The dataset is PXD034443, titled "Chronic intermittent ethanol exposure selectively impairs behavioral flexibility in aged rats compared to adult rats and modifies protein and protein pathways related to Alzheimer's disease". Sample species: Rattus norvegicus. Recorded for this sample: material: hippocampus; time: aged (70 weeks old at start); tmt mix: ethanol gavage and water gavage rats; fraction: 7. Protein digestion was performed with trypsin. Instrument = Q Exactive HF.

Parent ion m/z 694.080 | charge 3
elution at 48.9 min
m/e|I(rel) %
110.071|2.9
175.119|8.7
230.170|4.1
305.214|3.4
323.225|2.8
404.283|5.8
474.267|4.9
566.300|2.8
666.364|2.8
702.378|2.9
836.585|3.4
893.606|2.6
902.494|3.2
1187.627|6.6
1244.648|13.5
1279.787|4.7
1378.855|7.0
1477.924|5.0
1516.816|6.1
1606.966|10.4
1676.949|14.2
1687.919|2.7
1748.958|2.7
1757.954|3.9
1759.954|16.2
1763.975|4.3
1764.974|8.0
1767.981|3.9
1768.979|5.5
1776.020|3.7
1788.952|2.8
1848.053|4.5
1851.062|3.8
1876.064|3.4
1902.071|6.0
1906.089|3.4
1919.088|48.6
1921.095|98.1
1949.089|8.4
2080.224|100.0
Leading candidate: [+304.2071]-VK[+304.2071]GPSTTVVEVAER (0.99)
Modifications: a TMTpro tag on the N-terminus and a TMTpro tag on K2 | Chemical formula: C79[13C]14H160N20[15N]4O28 | Calculated mass: 2079.2185 Da | Matched intensity: 44% | Backbone bonds with an ion: 9 of 13 | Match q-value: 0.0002 | Observed mass: 2079.218 Da | Residues the ladder does not order: P4-T6, V11-E13
Identified fragments: y1 (175.119), whole tag (305.214), b1 (404.283), y4 (474.267), y6 (702.378), b2 (836.585), b3 (893.606), y8 (902.494), y11 (1187.627), y12 (1244.648), b7 (1279.787), b8 (1378.855), b9 (1477.924), b10 (1606.966), y13 (1676.949), p (2080.224)